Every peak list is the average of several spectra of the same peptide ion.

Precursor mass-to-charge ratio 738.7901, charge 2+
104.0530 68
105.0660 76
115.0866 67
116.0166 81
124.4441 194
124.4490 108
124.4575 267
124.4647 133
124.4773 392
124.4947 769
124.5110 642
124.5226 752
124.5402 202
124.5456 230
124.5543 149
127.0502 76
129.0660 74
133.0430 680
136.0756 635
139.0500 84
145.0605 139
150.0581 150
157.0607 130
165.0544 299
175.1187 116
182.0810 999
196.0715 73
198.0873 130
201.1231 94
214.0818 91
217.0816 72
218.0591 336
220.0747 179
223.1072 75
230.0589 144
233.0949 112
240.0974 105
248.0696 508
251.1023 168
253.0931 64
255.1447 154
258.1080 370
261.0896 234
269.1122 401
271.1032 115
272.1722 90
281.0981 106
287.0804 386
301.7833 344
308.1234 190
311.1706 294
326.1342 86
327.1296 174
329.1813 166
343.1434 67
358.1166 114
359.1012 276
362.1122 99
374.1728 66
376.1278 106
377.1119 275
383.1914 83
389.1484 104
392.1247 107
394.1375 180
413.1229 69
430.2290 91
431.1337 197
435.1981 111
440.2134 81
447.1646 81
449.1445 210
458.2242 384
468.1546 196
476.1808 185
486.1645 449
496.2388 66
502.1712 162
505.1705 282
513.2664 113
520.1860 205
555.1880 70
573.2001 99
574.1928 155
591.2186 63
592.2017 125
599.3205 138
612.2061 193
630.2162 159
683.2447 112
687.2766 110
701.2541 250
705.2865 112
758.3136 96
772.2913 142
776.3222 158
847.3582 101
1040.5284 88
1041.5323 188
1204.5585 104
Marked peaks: [(133.0430, "a1"), (136.0756, "Imm-Y"), (182.0810, "y1"), (220.0747, "a2"), (230.0589, "b2-18"), (248.0696, "b2"), (251.1023, "y2-18"), (269.1122, "y2"), (308.1234, "y3-18"), (311.1706, "internal QSL-18"), (326.1342, "y3"), (329.1813, "internal QSL"), (359.1012, "b3-18"), (362.1122, "internal GSC[+57.0215]G"), (376.1278, "internal AGSC[+57.0215]"), (377.1119, "b3"), (392.1247, "internal SC[+57.0215]GS"), (458.2242, "internal EQSL"), (468.1546, "y4-18"), (486.1645, "y4"), (505.1705, "b4"), (555.1880, "y5-18"), (573.2001, "y5"), (574.1928, "b5-18"), (592.2017, "b5"), (612.2061, "y6-18"), (630.2162, "y6"), (683.2447, "y7-18"), (687.2766, "b6-18"), (701.2541, "y7"), (705.2865, "b6"), (758.3136, "b7-18"), (772.2913, "y8"), (776.3222, "b7"), (847.3582, "b8")]
Sequence: C[+57.0215]SEQSLAAGSC[+57.0215]GSY
Confidence in the match: very high, 99%
Alternatives: none
Mods: carbamidomethylation on C1 and carbamidomethylation on C11
Theoretical neutral mass: 1475.5657 Da
Explained intensity: 43%
Protein match: Uncharacterized protein YdbJ (ydbJ, P0ACW2)
Location: 75-88
Residues the ladder does not order: C1-S2

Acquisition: Sample origin: Escherichia coli. Precursor fragmentation: HCD.